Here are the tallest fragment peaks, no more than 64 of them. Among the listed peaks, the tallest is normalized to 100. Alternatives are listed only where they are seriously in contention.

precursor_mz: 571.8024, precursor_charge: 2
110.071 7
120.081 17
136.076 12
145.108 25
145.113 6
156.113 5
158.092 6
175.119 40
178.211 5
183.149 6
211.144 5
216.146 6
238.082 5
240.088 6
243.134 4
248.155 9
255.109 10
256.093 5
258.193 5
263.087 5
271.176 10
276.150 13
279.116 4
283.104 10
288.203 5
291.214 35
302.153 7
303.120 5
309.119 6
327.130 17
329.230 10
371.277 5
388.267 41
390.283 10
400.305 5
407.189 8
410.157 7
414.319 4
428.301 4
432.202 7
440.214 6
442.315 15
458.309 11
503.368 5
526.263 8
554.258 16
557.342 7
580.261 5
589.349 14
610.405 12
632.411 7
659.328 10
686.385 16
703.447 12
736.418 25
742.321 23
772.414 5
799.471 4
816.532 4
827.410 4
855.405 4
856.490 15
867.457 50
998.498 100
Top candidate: (+144.10)-MMFMGLIR
Match confidence: near certain, 99%
Competing matches: none close
Theoretical neutral mass: 1141.5932 Da; Mass error: -2.6 ppm; Explained intensity: 39%; Bond coverage: 7 of 7; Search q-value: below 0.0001; From protein: Peroxiredoxin-like 2A (Prxl2a, Q9CYH2); Protein positions: 137-144; Protein's organism: Mus musculus
Assignments:
mz,ion
120.081,Imm-F
145.108,intact tag
158.092,y(1)-NH3+
175.119,y(1)+
248.155,a(1)+
271.176,y(2)-NH3+
276.150,b(1)+
288.203,y(2)+
302.153,int. MGL
407.189,b(2)+
410.157,int. MFM
458.309,y(4)+
526.263,a(3)+
554.258,b(3)+
589.349,y(5)+
736.418,y(6)+
742.321,b(5)+
827.410,a(6)+
855.405,b(6)+
867.457,y(7)+

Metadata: Biological source: Mus musculus. Proteolysis: trypsin. The instrument used was Q Exactive.